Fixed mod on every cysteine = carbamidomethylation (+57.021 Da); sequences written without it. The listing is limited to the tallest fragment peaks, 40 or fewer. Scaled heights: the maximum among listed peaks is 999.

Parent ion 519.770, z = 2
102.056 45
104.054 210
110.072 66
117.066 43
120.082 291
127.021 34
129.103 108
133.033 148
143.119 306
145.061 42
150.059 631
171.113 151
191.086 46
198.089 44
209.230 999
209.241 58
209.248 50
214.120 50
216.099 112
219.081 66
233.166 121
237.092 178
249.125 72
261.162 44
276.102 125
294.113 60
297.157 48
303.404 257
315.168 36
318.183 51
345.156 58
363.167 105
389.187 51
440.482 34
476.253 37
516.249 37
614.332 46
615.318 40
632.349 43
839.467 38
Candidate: GLVNTFIGSM
Reliability: 99%
Modifications: none
Formula: C46H75N11O14S
Calculated mass: 1037.5216 Da
Bonds covered: 5 of 9
Neutral mass: 1037.525 Da
Order taken from the database: G1-L2, V3-F6
Annotated peaks: y1 (150.059), y2 (237.092), y3 (294.113), b2 (171.113), b6 (632.349), y2-H2O (219.081), y3-H2O (276.102), y4-H2O (389.187), b6-H2O (614.332), b6-NH3 (615.318), a2 (143.119), internal GS-CO (117.066), internal GS (145.061), internal NT-H2O (198.089), internal VN (214.120), internal NT (216.099), internal FI-CO (233.166), internal TF (249.125), internal FI (261.162), internal VNT-H2O (297.157), internal VNT (315.168), internal FIG (318.183), internal NTF-H2O (345.156), internal NTF (363.167), internal NTFI (476.253), immonium M (104.054), immonium F (120.082)

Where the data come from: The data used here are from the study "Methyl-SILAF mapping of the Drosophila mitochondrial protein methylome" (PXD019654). The sample is from Drosophila melanogaster. The peptides result from digestion with trypsin. Fragment ions were generated by HCD.